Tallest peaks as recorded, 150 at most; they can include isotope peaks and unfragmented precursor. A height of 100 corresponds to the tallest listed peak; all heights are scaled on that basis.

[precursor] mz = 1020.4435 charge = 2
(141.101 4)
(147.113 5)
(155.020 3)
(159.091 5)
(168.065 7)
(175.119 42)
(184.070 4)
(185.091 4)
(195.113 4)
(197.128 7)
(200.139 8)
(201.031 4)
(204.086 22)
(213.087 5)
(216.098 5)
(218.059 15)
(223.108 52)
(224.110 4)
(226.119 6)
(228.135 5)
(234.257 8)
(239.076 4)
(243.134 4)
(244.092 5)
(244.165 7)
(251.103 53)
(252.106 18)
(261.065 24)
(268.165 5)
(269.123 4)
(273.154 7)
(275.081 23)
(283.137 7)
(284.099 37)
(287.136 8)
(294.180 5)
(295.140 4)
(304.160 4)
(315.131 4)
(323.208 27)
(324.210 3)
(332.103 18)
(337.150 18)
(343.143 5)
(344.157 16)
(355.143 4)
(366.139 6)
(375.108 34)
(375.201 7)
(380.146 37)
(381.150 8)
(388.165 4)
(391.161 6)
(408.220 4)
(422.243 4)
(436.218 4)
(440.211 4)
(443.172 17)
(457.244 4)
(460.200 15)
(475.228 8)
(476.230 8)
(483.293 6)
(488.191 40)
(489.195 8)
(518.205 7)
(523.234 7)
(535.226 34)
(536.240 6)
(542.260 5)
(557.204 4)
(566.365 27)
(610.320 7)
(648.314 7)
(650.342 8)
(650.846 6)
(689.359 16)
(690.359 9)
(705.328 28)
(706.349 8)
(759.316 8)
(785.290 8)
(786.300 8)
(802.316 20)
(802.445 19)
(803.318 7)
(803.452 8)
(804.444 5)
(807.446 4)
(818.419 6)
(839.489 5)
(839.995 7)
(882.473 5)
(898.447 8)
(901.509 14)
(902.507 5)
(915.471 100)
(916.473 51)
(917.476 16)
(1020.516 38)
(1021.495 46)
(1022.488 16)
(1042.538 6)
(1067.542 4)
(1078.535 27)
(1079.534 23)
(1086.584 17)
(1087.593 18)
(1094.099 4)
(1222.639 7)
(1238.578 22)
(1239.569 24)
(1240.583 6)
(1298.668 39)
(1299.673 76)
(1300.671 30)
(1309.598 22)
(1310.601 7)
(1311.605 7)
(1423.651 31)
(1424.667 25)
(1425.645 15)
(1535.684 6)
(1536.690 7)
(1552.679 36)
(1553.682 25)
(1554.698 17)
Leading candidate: (carb)-GC(cam)NIENAC(cam)YPLGIC(cam)AER
Probability correct: 0.99
PTMs: carbamylation on the N-terminus, carbamidomethylation on C2, carbamidomethylation on C8 and carbamidomethylation on C14; Formula: C82H130N26O29S3; Precursor mass error: +3.2 ppm; Bonds covered: 15 of 16; Source protein: Cytidine deaminase (CDA, P32320); Location: 52-68; Organism: Homo sapiens; Measured neutral mass: 2038.872 Da; Order taken from the database: G1-C2
Identified fragments: 175.119 (y1); 304.160 (y2); 375.201 (y3); 535.226 (y4); 648.314 (y5); 705.328 (y6); 818.419 (y7); 915.471 (y8); 1078.535 (y9); 1238.578 (y10); 1309.598 (y11); 1423.651 (y12); 1552.679 (y13); 261.065 (b2); 375.108 (b3); 488.191 (b4); 802.316 (b7); 287.136 (y2-NH3); 518.205 (y4-NH3); 898.447 (y8-NH3); 785.290 (b7-NH3); 460.200 (a4); 268.165 (internal PLG); 315.131 (internal ENA); 388.165 (internal C(cam)NI); 489.195 (b4 isotope); 786.300 (b7-NH3 isotope); 803.318 (b7 isotope); 916.473 (y8 isotope); 917.476 (y8 2nd isotope); 1079.534 (y9 isotope); 1310.601 (y11 isotope); 1311.605 (y11 2nd isotope); 1553.682 (y13 isotope); 1554.698 (y13 2nd isotope)

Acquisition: Species sampled: Homo sapiens. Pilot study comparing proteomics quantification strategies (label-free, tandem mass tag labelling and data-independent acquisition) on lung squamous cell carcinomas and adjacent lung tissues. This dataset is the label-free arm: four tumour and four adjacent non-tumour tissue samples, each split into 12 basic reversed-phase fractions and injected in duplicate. Conditions of this sample: material: lung tissue; clinical group: lung squamous cell carcinoma tumor; method: label-free LC-MS/MS, Q Exactive, basic reversed-phase fractionation; fraction: bRPLC fraction 01. Digestion was done with trypsin. The fragments were produced by HCD.